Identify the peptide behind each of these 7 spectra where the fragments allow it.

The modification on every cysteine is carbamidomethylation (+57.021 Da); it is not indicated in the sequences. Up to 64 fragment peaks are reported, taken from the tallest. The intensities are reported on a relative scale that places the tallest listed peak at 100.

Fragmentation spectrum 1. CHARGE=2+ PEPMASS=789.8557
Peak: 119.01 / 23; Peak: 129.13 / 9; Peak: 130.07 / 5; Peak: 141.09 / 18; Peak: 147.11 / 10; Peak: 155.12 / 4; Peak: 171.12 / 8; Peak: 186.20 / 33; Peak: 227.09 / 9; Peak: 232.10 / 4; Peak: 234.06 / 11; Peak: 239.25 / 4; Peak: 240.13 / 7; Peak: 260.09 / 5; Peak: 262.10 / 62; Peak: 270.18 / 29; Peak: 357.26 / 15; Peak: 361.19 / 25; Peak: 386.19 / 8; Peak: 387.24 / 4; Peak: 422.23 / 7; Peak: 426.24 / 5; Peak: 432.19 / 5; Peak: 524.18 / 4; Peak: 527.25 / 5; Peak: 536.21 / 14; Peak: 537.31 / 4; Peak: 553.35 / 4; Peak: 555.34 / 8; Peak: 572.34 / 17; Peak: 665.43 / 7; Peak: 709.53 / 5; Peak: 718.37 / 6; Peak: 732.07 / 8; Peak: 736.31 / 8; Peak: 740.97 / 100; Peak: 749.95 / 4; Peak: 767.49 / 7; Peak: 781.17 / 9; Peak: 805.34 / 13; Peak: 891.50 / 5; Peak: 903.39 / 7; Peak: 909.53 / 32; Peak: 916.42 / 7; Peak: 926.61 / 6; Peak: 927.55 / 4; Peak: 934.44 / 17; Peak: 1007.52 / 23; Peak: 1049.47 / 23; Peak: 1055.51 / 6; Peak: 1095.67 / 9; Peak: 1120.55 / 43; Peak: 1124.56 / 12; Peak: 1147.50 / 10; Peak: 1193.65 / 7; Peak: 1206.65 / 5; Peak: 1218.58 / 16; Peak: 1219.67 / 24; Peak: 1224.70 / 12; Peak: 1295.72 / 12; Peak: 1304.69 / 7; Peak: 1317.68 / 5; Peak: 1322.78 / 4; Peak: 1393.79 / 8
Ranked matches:
1. GAS[Phospho]DSGKEHNGVRGK (prob. 60%)
2. GASDS[Phospho]GKEHNGVRGK (prob. 35%)
The peaks do not settle the modification site.
Protein's organism: Homo sapiens
Precursor neutral mass: 1577.697 Da
Peak labels (first sequence):
147.11 → y1
767.49 → y7
129.13 → b2
555.34 → b6
1120.55 → b11
1219.67 → b12
186.20 → y2-H2O
1007.52 → y9-NH3
665.43 → b7-H2O
426.24 → b9-H3PO4^2
527.25 → a6
740.97 → precursor-H3PO4^2
781.17 → precursor-H2O^2

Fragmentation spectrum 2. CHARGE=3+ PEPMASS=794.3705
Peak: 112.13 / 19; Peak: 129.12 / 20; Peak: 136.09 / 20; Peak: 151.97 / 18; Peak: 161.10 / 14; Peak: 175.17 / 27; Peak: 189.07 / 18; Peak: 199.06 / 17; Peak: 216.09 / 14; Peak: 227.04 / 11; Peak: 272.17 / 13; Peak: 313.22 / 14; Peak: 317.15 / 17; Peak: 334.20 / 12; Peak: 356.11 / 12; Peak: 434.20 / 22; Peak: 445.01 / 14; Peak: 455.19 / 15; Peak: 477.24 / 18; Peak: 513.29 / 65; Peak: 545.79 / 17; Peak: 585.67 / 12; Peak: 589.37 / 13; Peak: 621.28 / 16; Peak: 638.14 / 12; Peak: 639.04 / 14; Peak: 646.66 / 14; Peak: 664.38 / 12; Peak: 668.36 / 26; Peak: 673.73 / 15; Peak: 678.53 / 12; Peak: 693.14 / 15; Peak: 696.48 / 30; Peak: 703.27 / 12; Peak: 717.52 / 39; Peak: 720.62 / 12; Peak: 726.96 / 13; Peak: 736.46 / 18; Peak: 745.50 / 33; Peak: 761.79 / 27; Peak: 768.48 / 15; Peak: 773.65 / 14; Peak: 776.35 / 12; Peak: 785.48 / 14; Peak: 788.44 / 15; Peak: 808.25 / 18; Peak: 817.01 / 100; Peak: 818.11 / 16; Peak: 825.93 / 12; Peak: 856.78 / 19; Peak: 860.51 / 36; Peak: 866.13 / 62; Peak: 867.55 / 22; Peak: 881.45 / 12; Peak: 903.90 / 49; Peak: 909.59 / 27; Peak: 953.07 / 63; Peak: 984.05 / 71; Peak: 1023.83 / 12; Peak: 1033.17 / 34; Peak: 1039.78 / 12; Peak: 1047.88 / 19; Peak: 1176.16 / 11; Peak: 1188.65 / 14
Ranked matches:
1. TSQCSSPSLSASPGS[Phospho]PTRPQIR (prob. 65%)
2. TSQCSSPSLSAS[Phospho]PGSPTRPQIR (prob. 30%)
The peaks do not settle the modification site.
Protein's organism: Homo sapiens
Precursor neutral mass: 2380.090 Da
Peak labels (first sequence):
175.17 → y1
513.29 → y4
867.55 → y7
1188.65 → y10
717.52 → y13^2
866.13 → y16^2
909.59 → y17^2
953.07 → y18^2
1033.17 → y19^2
189.07 → b2
317.15 → b3
477.24 → b4
668.36 → y13-H3PO4^2
768.48 → y15-H3PO4^2
860.51 → y17-H3PO4^2
903.90 → y18-H3PO4^2
161.10 → a2
817.01 → y16-H3PO4^2 or y15^2
1047.88 → b20^2 or y20-H3PO4^2
761.79 → precursor-H3PO4^3
788.44 → precursor-H2O^3

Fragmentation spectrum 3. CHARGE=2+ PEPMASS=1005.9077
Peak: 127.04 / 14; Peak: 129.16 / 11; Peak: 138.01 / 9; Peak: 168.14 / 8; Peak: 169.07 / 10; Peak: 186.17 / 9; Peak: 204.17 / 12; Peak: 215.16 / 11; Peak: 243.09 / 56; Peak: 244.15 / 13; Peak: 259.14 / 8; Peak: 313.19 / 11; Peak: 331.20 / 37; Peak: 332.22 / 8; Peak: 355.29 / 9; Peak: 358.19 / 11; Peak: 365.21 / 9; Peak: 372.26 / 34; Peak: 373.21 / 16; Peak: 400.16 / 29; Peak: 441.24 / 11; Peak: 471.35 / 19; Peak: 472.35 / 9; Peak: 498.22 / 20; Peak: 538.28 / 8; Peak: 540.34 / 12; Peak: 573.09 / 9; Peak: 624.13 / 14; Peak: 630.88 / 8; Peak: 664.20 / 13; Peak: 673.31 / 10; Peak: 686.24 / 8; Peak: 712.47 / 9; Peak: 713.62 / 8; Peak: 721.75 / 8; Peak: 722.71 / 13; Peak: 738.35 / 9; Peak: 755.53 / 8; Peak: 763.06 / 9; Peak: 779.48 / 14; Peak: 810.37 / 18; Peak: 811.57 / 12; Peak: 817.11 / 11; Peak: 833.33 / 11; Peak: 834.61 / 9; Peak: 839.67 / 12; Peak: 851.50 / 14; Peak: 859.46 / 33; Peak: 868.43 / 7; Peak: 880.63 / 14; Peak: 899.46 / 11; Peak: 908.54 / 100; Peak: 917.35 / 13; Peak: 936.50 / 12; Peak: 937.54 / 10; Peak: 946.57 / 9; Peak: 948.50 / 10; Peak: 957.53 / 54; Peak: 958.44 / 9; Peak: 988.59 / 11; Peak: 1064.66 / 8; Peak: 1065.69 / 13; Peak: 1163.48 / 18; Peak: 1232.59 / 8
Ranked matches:
1. IEEVLS[Phospho]PEGS[Phospho]PSKS[Phospho]PSK (prob. 90%)
Calculated monoisotopic mass: 2009.8037 Da
Share of listed intensity explained: 31%
Protein's organism: Homo sapiens
Precursor neutral mass: 2009.801 Da
Peak labels:
331.20 → y3
498.22 → y4
810.37 → y7
1163.48 → y10
630.88 → y11^2
243.09 → b2
372.26 → b3
471.35 → b4
129.16 → y1-H2O
313.19 → y3-H2O
400.16 → y4-H3PO4
712.47 → y7-H3PO4
721.75 → y13-H3PO4^2
215.16 → a2
936.50 → b9-H3PO4 or y9-H3PO4

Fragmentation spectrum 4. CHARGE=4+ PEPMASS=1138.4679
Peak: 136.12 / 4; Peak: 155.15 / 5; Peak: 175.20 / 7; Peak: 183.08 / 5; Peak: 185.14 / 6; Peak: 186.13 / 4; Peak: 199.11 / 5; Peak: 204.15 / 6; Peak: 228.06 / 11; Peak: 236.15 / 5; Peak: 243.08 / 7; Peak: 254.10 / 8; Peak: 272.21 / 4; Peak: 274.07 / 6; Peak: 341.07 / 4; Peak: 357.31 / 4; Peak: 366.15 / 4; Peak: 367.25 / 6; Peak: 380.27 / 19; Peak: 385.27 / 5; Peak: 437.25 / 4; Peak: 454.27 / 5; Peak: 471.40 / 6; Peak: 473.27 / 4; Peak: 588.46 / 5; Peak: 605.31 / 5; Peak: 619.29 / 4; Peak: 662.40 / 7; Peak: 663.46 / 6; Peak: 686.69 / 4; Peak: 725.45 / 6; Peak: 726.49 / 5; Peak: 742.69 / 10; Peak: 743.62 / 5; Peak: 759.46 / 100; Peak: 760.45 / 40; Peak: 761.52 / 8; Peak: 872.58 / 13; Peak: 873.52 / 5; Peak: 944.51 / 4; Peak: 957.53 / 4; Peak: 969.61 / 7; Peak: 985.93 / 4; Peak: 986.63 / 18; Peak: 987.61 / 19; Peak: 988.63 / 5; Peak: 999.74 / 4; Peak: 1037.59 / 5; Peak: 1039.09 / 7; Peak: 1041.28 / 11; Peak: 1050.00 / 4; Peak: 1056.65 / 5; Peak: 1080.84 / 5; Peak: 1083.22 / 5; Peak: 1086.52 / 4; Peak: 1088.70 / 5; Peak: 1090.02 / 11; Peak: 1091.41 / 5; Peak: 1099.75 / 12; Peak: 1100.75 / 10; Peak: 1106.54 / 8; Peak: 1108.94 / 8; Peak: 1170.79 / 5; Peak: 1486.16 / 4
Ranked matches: unidentified
Precursor neutral mass: 4549.842 Da

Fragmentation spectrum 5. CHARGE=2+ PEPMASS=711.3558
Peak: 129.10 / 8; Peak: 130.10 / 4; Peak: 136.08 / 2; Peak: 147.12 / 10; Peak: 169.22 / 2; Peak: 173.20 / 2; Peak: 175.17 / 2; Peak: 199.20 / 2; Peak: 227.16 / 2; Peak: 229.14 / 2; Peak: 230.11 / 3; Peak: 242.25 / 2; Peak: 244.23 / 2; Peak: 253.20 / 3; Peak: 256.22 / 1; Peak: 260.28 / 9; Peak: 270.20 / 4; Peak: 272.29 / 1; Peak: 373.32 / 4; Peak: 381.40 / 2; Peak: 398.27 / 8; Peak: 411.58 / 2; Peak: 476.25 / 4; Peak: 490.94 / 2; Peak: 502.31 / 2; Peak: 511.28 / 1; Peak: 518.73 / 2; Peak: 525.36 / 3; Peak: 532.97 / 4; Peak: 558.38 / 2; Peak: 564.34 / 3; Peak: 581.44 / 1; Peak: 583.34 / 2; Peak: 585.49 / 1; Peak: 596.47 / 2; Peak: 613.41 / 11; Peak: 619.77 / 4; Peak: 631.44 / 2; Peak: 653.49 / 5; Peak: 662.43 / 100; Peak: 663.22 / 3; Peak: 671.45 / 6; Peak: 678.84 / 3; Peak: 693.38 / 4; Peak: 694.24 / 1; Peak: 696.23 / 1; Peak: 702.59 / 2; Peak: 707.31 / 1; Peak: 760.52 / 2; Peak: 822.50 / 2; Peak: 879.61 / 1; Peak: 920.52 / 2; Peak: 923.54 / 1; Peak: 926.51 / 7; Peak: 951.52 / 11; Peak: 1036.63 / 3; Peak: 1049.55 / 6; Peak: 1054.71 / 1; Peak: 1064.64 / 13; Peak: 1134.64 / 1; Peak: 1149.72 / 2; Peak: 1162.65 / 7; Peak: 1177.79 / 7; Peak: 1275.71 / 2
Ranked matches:
1. RY[Phospho]GGVT[Phospho]RVILK (prob. 98%)
Calculated monoisotopic mass: 1420.6993 Da
Share of listed intensity explained: 59%
Precursor neutral mass: 1420.697 Da
Peak labels:
147.12 → y1
260.28 → y2
373.32 → y3
613.41 → b5
1049.55 → b8
525.36 → b8^2
1162.65 → b9
1275.71 → b10
951.52 → b8-H3PO4
1064.64 → b9-H3PO4
532.97 → b9-H3PO4^2
1177.79 → b10-H3PO4
662.43 → precursor-H3PO4^2

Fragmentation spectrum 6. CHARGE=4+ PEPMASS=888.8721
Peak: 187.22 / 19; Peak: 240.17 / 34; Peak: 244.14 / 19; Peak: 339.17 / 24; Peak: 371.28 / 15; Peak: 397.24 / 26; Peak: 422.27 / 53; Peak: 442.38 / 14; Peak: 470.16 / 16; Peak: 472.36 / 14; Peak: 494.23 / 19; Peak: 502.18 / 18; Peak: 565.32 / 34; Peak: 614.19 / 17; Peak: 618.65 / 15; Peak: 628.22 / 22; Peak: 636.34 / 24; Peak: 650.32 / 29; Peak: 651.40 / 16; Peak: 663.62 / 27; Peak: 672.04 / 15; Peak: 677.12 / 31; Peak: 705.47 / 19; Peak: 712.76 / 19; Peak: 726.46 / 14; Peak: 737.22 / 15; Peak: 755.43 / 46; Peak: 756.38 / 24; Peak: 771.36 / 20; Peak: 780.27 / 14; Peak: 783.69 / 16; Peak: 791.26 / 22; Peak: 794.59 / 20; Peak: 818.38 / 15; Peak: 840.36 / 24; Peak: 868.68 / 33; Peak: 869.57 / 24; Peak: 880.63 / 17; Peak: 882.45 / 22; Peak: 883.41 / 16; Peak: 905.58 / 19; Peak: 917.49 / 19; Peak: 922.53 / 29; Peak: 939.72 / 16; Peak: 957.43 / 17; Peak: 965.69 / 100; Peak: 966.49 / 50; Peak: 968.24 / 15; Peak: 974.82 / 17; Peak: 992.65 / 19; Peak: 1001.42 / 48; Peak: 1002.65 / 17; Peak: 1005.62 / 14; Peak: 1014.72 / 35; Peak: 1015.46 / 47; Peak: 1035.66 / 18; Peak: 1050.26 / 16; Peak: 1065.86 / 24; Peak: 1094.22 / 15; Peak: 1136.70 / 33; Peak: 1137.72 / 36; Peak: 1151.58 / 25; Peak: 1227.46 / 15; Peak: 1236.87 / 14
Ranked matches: unidentified
Precursor neutral mass: 3551.459 Da

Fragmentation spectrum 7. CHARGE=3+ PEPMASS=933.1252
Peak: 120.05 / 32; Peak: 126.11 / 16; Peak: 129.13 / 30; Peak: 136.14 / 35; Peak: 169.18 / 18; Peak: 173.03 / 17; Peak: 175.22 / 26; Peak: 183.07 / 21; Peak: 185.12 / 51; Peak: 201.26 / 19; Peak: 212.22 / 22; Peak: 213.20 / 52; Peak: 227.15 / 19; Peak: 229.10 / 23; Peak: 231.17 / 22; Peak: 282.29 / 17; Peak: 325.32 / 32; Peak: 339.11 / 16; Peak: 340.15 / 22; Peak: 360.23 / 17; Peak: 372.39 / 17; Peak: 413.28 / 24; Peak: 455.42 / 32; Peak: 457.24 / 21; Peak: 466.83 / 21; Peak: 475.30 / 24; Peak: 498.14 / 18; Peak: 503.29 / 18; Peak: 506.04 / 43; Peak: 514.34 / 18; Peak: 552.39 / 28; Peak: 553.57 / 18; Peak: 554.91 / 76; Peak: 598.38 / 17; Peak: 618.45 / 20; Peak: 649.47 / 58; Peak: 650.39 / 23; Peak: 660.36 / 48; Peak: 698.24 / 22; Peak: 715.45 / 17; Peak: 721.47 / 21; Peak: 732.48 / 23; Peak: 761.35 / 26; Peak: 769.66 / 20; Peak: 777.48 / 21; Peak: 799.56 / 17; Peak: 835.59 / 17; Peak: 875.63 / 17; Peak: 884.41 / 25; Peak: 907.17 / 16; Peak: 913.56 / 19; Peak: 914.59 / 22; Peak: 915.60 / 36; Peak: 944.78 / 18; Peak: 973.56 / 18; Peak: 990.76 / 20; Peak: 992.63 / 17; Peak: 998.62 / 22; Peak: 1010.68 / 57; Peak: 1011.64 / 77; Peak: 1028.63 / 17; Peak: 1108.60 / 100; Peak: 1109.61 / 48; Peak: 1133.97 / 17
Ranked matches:
1. VLFDPESGQYVEVLLPPSS[Phospho]PGPPHR (prob. 85%)
2. VLFDPESGQYVEVLLPPS[Phospho]SPGPPHR (prob. 10%)
The peaks do not settle the modification site.
Calculated monoisotopic mass: 2796.3524 Da
Share of listed intensity explained: 45%
Protein's organism: Homo sapiens
Precursor neutral mass: 2796.354 Da
Peak labels (first sequence):
175.22 → y1
282.29 → y5^2
660.36 → y6
914.59 → y8
1011.64 → y9
1108.60 → y10
213.20 → b2
360.23 → b3
475.30 → b4
973.56 → b9
732.48 → b13^2
1010.68 → y10-H3PO4
185.12 → a2
457.24 → b4-H2O or y9-H3PO4^2
506.04 → y4 or y10-H3PO4^2
554.91 → y15^3 or y10^2
120.05 → immonium F
136.14 → immonium Y
1109.61 → y10 M+1

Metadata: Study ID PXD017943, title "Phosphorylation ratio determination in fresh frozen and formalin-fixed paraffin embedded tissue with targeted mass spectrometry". Origin (species): Homo sapiens. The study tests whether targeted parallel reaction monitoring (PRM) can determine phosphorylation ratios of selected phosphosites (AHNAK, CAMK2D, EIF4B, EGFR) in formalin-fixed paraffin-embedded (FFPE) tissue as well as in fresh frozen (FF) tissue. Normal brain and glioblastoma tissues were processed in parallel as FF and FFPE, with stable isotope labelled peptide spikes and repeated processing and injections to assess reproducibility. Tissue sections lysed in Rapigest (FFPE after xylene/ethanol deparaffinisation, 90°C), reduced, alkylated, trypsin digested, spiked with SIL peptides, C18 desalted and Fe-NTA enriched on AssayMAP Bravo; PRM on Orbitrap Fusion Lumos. Acquisition was done on Orbitrap Fusion Lumos. Fragment m/z values are accurate only to about 0.5.